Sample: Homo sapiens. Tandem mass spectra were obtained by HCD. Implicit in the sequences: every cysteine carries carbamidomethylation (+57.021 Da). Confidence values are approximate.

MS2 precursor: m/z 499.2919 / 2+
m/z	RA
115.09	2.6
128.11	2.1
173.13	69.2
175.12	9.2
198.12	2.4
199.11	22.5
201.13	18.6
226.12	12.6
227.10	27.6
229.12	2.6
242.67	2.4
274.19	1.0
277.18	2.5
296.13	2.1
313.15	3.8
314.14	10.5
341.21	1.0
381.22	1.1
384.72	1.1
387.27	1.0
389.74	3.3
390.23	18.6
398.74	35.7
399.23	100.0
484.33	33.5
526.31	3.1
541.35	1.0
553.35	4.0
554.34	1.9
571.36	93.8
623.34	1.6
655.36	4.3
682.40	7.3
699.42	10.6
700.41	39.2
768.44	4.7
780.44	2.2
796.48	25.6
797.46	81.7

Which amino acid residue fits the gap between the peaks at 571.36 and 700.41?
Observed difference: 129.05. Matching residue: glutamine (Q) with deamidation. Residue mass: 129.04.

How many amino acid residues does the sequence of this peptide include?
The peptide has 9 residues.

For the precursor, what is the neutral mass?
996.569 Da, which is the difference m/z − 1.00728 multiplied by 2.

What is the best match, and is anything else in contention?
SLPQ(+0.98)SPIVR
ID confidence: 99%

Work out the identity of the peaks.
173.13: a2
175.12: y1
199.11: int PQ(+0.98)-CO
201.13: b2
227.10: int PQ(+0.98)
242.67: y4++
274.19: y2
277.18: y5-H2O++
296.13: int PQ(+0.98)S-H2O
314.14: int PQ(+0.98)S
387.27: y3
390.23: y7-H2O++
399.23: y7++
484.33: y4
553.35: y5-H2O
571.36: y5
623.34: int PQ(+0.98)SPIV
682.40: y6-H2O
700.41: y6
797.46: y7

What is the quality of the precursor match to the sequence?
Since the calculated m/z is 499.2875, the error works out to +8.9 ppm.

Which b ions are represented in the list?
b2.

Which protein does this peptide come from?
Glycosylated lysosomal membrane protein (GLMP, Q8WWB7), residues 312 to 320.

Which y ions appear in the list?
y1, y2, y3, y4, y5, y6 and y7.